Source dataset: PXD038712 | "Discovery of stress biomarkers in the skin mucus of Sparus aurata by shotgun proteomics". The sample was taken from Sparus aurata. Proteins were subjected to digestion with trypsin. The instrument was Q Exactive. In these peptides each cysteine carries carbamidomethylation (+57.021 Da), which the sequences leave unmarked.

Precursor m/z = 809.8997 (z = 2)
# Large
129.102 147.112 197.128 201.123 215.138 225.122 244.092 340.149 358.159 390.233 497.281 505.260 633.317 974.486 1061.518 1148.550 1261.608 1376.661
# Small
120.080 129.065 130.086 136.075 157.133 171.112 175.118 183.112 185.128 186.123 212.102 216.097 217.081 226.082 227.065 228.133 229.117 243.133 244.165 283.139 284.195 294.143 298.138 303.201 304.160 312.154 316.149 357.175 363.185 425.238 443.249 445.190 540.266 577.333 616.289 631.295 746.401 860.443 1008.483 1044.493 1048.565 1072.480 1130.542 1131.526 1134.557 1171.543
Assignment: ELDLSSNNLQDSGVK 0.95
Calculated monoisotopic mass: 1617.7846 Da
Error: +0.2 ppm
Explained intensity: 73%
Backbone bonds with an ion: 12 of 14
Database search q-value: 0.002
Order not shown by the fragments: E1-L2, G13-V14
Assigned peaks:
147.112	y1
303.201	y3
390.233	y4
505.260	y5
633.317	y6
746.401	y7
860.443	y8
974.486	y9
1061.518	y10
1148.550	y11
1376.661	y13
243.133	b2
358.159	b3
129.102	y1-H2O
130.086	y1-NH3
616.289	y6-NH3
1044.493	y10-NH3
1130.542	y11-H2O
1131.526	y11-NH3
225.122	b2-H2O
340.149	b3-H2O
540.266	b5-H2O
215.138	a2
183.112	int. LS-H2O
201.123	int. LS
216.097	int. QD-CO
228.133	int. NL
229.117	int. LD
244.092	int. QD
298.138	int. DLS-H2O
316.149	int. DLS
357.175	int. LQD